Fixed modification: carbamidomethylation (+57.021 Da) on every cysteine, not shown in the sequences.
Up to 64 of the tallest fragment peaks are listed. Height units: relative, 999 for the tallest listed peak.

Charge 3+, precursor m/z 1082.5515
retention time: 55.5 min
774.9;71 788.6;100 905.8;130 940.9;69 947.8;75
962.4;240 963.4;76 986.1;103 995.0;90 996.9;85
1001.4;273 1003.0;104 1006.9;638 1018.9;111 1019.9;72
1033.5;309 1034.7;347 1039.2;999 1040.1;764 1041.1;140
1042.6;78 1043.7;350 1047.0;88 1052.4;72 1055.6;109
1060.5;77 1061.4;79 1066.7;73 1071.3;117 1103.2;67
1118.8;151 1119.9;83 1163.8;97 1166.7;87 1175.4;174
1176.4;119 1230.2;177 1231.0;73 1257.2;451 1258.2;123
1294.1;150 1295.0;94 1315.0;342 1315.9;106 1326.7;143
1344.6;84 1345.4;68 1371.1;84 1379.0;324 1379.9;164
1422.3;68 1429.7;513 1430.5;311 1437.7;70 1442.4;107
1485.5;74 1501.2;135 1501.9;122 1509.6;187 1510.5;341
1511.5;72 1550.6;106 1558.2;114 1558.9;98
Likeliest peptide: MPCTEDYLSLILNRLCVLHEKTPVSEK - 99%
Elemental formula: C141H233N37O44S3; Calculated mass: 3244.6294 Da; Precursor error: +1.0 ppm; Protein match: Albumin (ALB, P02769); Residues: 469-495; Order not shown by the fragments: E5-D6, S9-L10, N13-E20, P23-V24, S25-K27
Fragment annotation: 788.6 y7; 905.8 y15²⁺; 1018.9 y17²⁺; 1118.8 y19²⁺; 1175.4 y20²⁺; 1257.2 y21²⁺; 1379.0 y23²⁺; 1429.7 y24²⁺; 1509.6 y25²⁺; 1006.9 y25³⁺; 1558.2 y26²⁺; 1039.2 y26³⁺; 1294.1 b21²⁺; 1344.6 b22²⁺; 1442.4 b24²⁺; 1550.6 b13 or b26²⁺

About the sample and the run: The sample was obtained from Staphylococcus aureus. Sample conditions: genotype: srtA deletion; treatment: albumin bait; extract: albumin pull-down. Enzyme: trypsin. Data were collected with CID fragmentation on LTQ Orbitrap Elite. Fragment tolerance: 0.5 m/z.